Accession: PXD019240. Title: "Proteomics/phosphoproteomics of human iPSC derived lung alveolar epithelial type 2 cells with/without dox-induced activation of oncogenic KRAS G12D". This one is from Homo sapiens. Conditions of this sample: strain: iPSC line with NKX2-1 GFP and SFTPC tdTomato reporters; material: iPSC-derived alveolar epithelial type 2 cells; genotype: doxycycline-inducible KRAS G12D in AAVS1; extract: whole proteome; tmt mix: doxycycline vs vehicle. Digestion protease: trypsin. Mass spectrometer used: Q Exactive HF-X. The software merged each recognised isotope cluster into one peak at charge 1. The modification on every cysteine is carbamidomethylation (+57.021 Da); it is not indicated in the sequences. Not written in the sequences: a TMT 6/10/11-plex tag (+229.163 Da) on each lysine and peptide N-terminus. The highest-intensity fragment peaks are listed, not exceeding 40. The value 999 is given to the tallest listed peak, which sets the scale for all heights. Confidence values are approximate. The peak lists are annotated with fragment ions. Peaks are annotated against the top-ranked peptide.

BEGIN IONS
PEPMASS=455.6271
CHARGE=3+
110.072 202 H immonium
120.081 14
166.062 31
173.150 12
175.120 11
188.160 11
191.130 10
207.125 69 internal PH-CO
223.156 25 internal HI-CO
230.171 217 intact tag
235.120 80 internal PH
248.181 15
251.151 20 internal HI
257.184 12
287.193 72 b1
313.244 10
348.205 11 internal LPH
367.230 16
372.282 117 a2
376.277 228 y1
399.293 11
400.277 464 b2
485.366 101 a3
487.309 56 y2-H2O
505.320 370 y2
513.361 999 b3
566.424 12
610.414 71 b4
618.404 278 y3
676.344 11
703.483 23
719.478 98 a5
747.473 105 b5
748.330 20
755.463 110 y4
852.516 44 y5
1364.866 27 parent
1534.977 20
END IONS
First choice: GLLPHIEK
Est. probability: 0.99
Mods: only the fixed ones | Precursor mass error: +0.1 ppm | Intensity explained: 94% | Backbone bonds with an ion: 7 of 7 | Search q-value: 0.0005 | From protein: Trafficking protein particle complex subunit 8 (TRAPPC8, Q9Y2L5) | Residues: 359-366 | Precursor neutral mass: 1363.859 Da | Residues whose order the peaks leave open: none